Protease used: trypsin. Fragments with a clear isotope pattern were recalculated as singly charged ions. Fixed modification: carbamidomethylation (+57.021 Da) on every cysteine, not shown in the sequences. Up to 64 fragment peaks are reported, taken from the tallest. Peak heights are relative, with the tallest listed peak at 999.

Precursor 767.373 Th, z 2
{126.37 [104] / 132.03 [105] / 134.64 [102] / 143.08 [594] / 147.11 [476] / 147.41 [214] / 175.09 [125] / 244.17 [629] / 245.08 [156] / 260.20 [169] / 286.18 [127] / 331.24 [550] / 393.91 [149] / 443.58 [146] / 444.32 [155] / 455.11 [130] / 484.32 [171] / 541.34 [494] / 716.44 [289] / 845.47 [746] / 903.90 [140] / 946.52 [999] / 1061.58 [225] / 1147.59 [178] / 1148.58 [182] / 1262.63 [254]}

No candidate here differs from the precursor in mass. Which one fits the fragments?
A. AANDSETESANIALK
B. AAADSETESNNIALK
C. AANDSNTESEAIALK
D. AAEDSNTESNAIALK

Answer D: AAEDSNTESNAIALK. The matched b and y ions number 8 for A, 5 for B, 5 for C and 10 for D.

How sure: 99%
Annotation:
y9	946.52
y8	845.47
b2	143.08
y3	331.24
y1	147.11
y7	716.44
y12	1262.63
y11	1147.59
y2	260.20
y4	444.32